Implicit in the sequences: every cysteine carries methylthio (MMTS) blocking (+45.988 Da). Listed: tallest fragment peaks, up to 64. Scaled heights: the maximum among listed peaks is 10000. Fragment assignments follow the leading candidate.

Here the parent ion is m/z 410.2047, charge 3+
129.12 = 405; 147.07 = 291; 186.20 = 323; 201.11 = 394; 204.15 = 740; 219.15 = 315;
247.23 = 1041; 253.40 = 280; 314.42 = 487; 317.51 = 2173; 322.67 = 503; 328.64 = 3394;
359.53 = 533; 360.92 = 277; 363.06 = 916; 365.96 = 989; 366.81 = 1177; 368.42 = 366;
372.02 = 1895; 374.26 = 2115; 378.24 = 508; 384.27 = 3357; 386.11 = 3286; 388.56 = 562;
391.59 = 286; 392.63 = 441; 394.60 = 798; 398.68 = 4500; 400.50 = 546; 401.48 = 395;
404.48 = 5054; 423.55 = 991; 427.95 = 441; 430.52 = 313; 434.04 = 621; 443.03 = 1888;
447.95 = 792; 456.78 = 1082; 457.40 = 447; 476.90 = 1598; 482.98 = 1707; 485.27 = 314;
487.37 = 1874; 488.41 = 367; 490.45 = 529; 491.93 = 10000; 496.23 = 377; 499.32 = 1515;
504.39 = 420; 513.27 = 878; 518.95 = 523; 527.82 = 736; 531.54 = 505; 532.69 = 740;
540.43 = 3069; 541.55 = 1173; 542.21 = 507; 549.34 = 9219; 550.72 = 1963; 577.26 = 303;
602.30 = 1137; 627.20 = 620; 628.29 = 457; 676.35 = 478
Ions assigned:
- 317.51: y(3)
- 430.52: y(4)
- 487.37: y(5)
- 602.30: y(6)
- 365.96: y(7) 2+
- 423.55: y(8) 2+
- 491.93: y(9) 2+
- 328.64: y(9) 3+
- 549.34: y(10) 2+
- 366.81: y(10) 3+
- 247.23: b(2)
- 384.27: b(3)
- 499.32: b(4)
- 372.02: b(6) 2+
- 456.78: b(8) 2+
- 513.27: b(9) 2+
- 482.98: y(9)-H2O 2+
- 404.48: p-H2O 3+
- 488.41: y(5) isotope
Proposed sequence: MDHDKDGIIGK
Probability: 99%
Other contenders: nothing close
Mods: none
Elemental formula: C51H85N15O18S
Calculated mass: 1227.5918 Da
Precursor mass error: +0.4 ppm
Cleavages seen: 9 of 10
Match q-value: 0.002
Observed mass: 1227.592 Da
Cleavage: one end was not made by the enzyme

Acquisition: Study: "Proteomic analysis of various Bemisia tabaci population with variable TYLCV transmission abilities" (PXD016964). Sample origin: Bemisia tabaci. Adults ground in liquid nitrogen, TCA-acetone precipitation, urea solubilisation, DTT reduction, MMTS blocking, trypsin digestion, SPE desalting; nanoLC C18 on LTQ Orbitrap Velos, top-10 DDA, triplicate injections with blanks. Conditions of this sample: material: whole adult insects; medium: cotton seedlings. Proteolysis: trypsin. The experiment used LTQ Orbitrap Velos as its mass spectrometer. Low-resolution MS/MS; allow 0.5 m/z on fragment masses.